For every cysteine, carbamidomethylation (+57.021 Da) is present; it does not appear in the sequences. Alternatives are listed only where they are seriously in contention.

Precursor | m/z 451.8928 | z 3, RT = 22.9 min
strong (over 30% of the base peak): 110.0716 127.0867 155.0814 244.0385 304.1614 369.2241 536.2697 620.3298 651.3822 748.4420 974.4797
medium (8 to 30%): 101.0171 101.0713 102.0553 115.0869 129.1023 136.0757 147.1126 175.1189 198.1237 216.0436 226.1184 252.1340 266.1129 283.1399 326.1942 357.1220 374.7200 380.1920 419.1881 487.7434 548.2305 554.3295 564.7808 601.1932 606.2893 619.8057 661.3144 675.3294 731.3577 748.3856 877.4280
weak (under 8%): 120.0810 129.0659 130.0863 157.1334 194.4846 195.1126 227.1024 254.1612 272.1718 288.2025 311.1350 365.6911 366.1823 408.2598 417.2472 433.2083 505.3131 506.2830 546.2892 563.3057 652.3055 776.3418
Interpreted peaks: 101.0713 is Imm-Q, 110.0716 is Imm-H, 198.1237 is a2, 226.1184 is b2, 252.1340 is int(GPP), 254.1612 is y2-H2O, 266.1129 is b3-NH3, 272.1718 is y2, 283.1399 is b3, 366.1823 is y7-NH3^2, 369.2241 is y3, 380.1920 is b4, 487.7434 is y9^2, 506.2830 is y4, 536.2697 is y10^2, 563.3057 is y5, 564.7808 is y11^2, 606.2893 is b6, 619.8057 is b12^2, 620.3298 is y6, 731.3577 is y7-NH3, 748.3856 is y7, 877.4280 is y8, 974.4797 is y9
Interpretation: PQGPPQ(+0.98)QGGHPRP
Estimated confidence: firm
Competing matches: none close
Mods: deamidation on Q6; Formula: C58H88N20O18; Precursor mass error: -1.5 ppm; Cleavages seen: 11 of 12; Protein match: Salivary acidic proline-rich phosphoprotein 1/2 (PRH1, P02810); Species: Homo sapiens

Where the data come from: The sample derives from Homo sapiens. The sample: material: saliva; clinical group: healthy; fraction: 8. Ion dissociation was performed by HCD.